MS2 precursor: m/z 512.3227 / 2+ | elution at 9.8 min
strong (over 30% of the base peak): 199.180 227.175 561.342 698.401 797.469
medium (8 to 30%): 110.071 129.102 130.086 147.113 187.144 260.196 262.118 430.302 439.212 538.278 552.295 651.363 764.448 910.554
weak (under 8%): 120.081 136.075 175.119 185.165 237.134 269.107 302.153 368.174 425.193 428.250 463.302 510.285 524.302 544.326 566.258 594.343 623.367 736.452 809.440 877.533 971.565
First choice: LLVHMGLLK, probability 99%
Formula: C48H86N12O10S; Share of listed intensity explained: 84%; Backbone bonds with an ion: 8 of 8; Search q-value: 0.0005; Residues whose order the peaks leave open: none
Fragment assignments:
147.113,y1 +K
260.196,y2 +L
430.302,y4 +GL
561.342,y5 +M
698.401,y6 +H
797.469,y7 +V
910.554,y8 +L
227.175,b2 +LL
463.302,b4 +VH
594.343,b5 +M
651.363,b6 +G
764.448,b7 +L
877.533,b8 +L
129.102,y1-H2O
130.086,y1-NH3
199.180,a2
623.367,a6
736.452,a7
237.134,internal VH
269.107,internal HM
302.153,internal MGL
368.174,internal VHM
425.193,internal VHMG
439.212,internal HMGL
110.071,imm(H)

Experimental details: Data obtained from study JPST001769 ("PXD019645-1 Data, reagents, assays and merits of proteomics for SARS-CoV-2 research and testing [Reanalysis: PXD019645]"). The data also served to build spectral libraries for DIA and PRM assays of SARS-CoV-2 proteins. Protease used: trypsin. Data were collected on Orbitrap Fusion Lumos.